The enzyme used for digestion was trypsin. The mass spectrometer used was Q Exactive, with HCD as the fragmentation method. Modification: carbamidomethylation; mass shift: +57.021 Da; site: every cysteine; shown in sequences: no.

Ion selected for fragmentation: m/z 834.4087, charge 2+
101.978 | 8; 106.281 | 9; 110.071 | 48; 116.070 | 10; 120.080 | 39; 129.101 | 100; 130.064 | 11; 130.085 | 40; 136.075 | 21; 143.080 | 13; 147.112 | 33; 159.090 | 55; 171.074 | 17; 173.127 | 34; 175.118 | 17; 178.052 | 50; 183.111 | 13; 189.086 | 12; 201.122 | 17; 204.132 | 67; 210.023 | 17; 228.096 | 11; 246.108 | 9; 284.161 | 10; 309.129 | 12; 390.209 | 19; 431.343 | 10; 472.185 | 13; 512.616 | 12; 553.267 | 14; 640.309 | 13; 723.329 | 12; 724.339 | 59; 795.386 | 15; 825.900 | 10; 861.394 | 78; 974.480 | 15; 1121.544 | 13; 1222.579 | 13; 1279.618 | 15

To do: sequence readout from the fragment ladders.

Since the precursor at m/z 834.4087 has charge 2+, its neutral mass is 1666.803 Da.

The y series is read from the C-terminus and starts from water plus a proton (19.018):
y1 147.112: +128.094 = K
y2 204.132: +57.020 = G
y3 390.209: +186.077 = W
y4 553.267: +163.058 = Y
y6 724.339: +171.072 = possibly G + N
y7 861.394: +137.055 = H
y8 974.480: +113.086 = L/I
y9 1121.544: +147.064 = F
y10 1222.579: +101.035 = T
y11 1279.618: +57.039 = G
Subtracting the last y ion from MH+: 388.19 = a gap, left open

These singly charged ions give only part of the sequence: [388.19 Da]GTFLH[171.072 Da]YWGK. Mass does not tell L from I, so L stands for either.

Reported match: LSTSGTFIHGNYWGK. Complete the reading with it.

- LSTS: calculated 388.196, observed 388.19
- GN: calculated 171.064, observed 171.072
The whole peptide comes to 1666.810 Da, against 1666.803 measured.

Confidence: firm, 99%
Fragment assignments:
| m/z | ion |
|---|---|
| 110.071 | imm(H) |
| 120.080 | imm(F) |
| 129.101 | y1-H2O |
| 130.085 | y1-NH3 |
| 136.075 | imm(Y) |
| 147.112 | y1 |
| 159.090 | imm(W) |
| 171.074 | int(ST-H2O) |
| 173.127 | a2 |
| 183.111 | b2-H2O |
| 189.086 | int(ST) |
| 201.122 | b2 |
| 204.132 | y2 |
| 228.096 | int(TSG-H2O) |
| 246.108 | int(TSG) |
| 284.161 | b3-H2O |
| 309.129 | int(HGN) |
| 390.209 | y3 |
| 553.267 | y4 |
| 640.309 | y11++ |
| 724.339 | y6 |
| 825.900 | precursor-NH3++ |
| 861.394 | y7 |
| 974.480 | y8 |
| 1121.544 | y9 |
| 1222.579 | y10 |
| 1279.618 | y11 |